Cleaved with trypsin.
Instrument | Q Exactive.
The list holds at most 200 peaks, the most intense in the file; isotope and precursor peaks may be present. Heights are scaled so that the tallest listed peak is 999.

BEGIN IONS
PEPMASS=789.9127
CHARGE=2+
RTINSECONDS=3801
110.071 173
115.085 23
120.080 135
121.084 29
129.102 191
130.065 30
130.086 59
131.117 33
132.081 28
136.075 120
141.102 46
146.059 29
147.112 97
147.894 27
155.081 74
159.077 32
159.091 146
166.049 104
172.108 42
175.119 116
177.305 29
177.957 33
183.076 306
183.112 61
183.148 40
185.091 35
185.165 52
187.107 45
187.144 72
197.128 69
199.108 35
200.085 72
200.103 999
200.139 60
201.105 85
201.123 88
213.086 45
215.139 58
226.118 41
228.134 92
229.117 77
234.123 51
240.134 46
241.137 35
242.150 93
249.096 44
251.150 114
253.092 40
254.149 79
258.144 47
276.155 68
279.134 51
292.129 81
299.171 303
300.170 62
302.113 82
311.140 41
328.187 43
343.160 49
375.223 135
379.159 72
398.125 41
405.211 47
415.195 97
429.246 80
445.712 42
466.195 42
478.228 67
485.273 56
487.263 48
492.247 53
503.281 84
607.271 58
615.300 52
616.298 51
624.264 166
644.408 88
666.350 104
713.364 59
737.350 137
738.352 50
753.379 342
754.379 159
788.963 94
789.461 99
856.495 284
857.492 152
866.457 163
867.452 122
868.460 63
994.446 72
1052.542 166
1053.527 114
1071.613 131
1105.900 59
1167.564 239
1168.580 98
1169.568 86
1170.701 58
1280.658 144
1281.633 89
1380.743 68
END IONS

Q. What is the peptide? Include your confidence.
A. AQVLDWISYQVEK (99%)

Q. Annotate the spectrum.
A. b2 (200.103); y6 (753.379); b2-NH3 (183.076); b3 (299.171); y9 (1167.564); y1-H2O (129.102); y8 (1052.542); y7 (866.457); y6 M+1 (754.379); imm(W) (159.091); y10 (1280.658); y3 (375.223); imm(Y) (136.075); y5 (666.350); y1 (147.112); LDW internal (415.195); QV internal (228.134); IS internal (201.123); b2 M+1 (201.105); y4 (503.281); DW internal (302.113); YQ internal (292.129); LD internal (229.117); SYQ internal (379.159); y2 (276.155); SYQV internal (478.228); WI internal (300.170); IS-H2O internal (183.112); QV-CO internal (200.139); b6 (713.364); y1-NH3 (130.086); y4-H2O (485.273); ISYQ internal (492.247); y2-H2O (258.144); VLD internal (328.187); a2 (172.108)

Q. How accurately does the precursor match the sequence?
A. The m/z calculates to 789.9118, so the error is +1.2 ppm.

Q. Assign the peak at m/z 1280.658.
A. The signal at m/z 1280.658 is annotated y10: the last 10 residues (LDWISYQVEK), charge 1+.

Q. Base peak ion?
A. m/z 200.103 is identified as b2, representing the first 2 residues (AQ), charge 1+.